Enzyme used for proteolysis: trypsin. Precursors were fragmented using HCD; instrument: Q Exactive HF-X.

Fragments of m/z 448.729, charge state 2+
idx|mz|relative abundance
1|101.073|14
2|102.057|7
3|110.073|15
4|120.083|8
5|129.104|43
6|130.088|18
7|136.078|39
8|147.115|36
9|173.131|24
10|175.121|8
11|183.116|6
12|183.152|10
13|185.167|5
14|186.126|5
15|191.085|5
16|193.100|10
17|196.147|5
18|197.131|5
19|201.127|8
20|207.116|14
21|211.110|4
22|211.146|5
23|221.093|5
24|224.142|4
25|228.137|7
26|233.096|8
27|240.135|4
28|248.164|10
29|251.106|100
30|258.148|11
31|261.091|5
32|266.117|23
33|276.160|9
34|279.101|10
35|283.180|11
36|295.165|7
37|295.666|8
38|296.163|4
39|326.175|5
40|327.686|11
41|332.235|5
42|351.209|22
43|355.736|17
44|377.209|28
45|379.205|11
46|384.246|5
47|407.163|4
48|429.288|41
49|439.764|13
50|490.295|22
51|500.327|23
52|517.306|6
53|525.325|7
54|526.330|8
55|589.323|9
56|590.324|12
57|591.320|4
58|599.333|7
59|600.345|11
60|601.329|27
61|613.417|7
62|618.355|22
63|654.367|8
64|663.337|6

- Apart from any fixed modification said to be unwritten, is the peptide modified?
  No, none to report.

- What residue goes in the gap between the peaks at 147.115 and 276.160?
  A difference of 129.045 is observed; it matches glutamate (E), residue mass 129.043.

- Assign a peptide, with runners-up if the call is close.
  DYQITEK
Reliability: 99%

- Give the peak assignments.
  imm Q at 101.073; imm E at 102.057; y1-H2O at 129.104; y1-NH3 at 130.088; imm Y at 136.078; y1 at 147.115; a2 at 251.106; y2-H2O at 258.148; b2-H2O at 261.091; y2 at 276.160; b2 at 279.101; y3 at 377.209; b3 at 407.163; y4 at 490.295; y5-H2O at 600.345; y5-NH3 at 601.329; y5 at 618.355